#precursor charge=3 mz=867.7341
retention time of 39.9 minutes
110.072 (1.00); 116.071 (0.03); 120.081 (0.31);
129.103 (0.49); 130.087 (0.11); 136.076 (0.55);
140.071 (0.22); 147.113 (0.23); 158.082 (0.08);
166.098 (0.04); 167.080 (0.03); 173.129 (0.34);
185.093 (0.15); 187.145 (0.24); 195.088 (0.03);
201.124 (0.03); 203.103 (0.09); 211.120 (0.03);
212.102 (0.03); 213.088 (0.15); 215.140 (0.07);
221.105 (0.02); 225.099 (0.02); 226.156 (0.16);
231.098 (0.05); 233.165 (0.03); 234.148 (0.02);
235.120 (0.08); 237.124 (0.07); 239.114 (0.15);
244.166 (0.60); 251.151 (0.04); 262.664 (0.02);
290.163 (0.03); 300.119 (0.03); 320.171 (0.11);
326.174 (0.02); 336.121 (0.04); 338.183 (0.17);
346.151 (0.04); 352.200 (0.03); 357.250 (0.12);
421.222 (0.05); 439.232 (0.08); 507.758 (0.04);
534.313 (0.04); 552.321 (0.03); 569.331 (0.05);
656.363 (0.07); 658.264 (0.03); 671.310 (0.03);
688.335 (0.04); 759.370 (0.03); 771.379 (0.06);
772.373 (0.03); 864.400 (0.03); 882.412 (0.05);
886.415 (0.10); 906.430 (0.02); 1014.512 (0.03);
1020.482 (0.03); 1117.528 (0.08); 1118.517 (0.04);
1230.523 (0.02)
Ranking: {"HPEGSGIGFKEEDTPNFAGSFYSK": "very likely, 90%"}
Molecular formula: C117H165N29O39
Theoretical neutral mass: 2600.1819 Da
Precursor error: -0.6 ppm
Cleavages seen: 9 of 23
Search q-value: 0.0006
Observed mass: 2600.180 Da
Ion assignments:
immonium H	110.072
immonium Y	136.076
y1-H2O	129.103
immonium F	120.081
y1	147.113
y1-NH3	130.087
b2	235.120
y10	1117.528
b9	882.412
y6	688.335
b3-H2O	346.151
y7	759.370
b9-H2O	864.400
y9	1020.482
y6-NH3	671.310
y2	234.148
y8	906.430

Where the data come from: Protease: trypsin. The method of fragmentation was HCD.